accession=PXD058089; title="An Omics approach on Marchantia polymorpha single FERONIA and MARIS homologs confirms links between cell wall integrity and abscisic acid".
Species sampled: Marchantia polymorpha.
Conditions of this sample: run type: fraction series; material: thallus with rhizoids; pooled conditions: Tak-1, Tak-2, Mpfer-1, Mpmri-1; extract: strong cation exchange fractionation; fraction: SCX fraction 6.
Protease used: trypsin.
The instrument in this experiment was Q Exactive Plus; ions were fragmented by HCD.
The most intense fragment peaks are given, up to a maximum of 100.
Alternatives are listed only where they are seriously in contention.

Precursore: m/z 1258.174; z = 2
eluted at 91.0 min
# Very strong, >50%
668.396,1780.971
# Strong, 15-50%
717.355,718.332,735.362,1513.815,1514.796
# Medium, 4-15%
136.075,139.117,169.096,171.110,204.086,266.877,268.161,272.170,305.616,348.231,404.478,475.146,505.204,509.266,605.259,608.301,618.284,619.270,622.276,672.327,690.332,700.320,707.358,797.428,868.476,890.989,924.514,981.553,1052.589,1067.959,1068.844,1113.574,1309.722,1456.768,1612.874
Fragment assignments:
668.396 → y6
797.428 → y7
868.476 → y8
981.553 → y9
1052.589 → y10
1309.722 → y13
1513.815 → y15
1612.874 → y16
1780.971 → y18
890.989 → y18++
735.362 → b7
618.284 → b6-H2O
619.270 → b6-NH3
717.355 → b7-H2O
718.332 → b7-NH3
169.096 → int(PA)
171.110 → int(AV)
268.161 → int(VPA)
136.075 → imm. Y
Top hit: LNTGSYVPAVGFGTVALAEPPEVVK (high, 90%)
Elemental formula: C116H183N27O35; Intensity explained: 69%; Bond coverage: 9 of 24; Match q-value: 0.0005; Organism: Marchantia polymorpha